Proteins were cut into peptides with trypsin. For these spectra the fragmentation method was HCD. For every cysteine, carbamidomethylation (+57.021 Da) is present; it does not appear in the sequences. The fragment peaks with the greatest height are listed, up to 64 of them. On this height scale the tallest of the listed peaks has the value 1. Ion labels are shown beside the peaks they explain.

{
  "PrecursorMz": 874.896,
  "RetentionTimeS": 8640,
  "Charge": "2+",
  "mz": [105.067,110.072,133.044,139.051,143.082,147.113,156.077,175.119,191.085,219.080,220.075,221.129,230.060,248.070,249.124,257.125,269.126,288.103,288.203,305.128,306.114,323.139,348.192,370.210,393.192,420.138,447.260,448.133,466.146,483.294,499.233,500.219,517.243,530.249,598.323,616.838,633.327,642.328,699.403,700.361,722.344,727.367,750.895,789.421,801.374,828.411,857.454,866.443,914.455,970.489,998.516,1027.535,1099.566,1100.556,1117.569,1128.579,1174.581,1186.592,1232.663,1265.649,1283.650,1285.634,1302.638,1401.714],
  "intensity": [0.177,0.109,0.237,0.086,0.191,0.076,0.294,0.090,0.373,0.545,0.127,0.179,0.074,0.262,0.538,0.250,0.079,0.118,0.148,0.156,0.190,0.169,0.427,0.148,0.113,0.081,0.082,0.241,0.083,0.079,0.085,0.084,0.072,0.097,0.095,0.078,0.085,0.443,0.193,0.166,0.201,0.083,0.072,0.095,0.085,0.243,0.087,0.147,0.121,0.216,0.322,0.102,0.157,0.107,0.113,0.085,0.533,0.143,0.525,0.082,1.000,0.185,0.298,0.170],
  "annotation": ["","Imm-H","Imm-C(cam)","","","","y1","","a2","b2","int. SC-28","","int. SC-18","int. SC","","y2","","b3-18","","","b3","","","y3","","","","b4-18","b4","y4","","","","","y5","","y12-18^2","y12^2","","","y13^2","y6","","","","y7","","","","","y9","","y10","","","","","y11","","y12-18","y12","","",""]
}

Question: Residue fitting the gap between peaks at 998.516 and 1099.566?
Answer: The match is threonine (T): gap 101.050, residue mass 101.048.

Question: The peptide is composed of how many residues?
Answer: Length: 16 residues.

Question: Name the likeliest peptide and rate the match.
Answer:
- SMSCPSTGLTEDILTH, 0.99

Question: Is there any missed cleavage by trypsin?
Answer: Missed sites: 0.